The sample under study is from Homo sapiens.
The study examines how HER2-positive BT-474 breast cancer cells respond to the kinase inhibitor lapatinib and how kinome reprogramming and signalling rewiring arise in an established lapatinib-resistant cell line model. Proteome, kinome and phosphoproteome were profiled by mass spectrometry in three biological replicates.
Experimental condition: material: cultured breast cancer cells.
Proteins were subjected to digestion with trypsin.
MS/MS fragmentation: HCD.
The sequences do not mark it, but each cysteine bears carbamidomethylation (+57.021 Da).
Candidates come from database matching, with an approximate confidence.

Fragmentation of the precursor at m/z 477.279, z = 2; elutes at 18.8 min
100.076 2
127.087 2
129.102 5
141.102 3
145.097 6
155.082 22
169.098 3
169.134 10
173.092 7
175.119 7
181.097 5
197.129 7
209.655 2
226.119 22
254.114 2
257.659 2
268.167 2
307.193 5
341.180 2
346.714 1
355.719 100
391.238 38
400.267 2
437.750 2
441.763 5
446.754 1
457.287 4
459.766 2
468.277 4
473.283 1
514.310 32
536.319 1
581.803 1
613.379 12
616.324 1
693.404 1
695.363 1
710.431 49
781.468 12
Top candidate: ATAPVGGPKR
Certainty: 99%
Other candidates: -
Modifications: none
Formula: C41H72N14O12
Calculated mass: 952.5454 Da
Intensity explained: 93%
Cleavages seen: 8 of 9
Precursor neutral mass: 952.543 Da
Residues whose order the peaks leave open: P8-K9
Peak assignments:
141.10 → internal-AP-CO
145.10 → a2
155.08 → b2-H2O
169.10 → internal-AP
169.13 → internal-PV-CO
173.09 → b2
175.12 → y1
197.13 → internal-PV
226.12 → b3-H2O
257.66 → y5^2
268.17 → internal-APV
307.19 → y6^2
341.18 → b4
355.72 → y7^2
391.24 → y8^2
400.27 → y3
441.76 → y9^2
457.29 → y4
468.28 → precursor-H2O^2
514.31 → y5
536.32 → internal-PVGGPK
613.38 → y6
693.40 → y7-NH3
710.43 → y7
781.47 → y8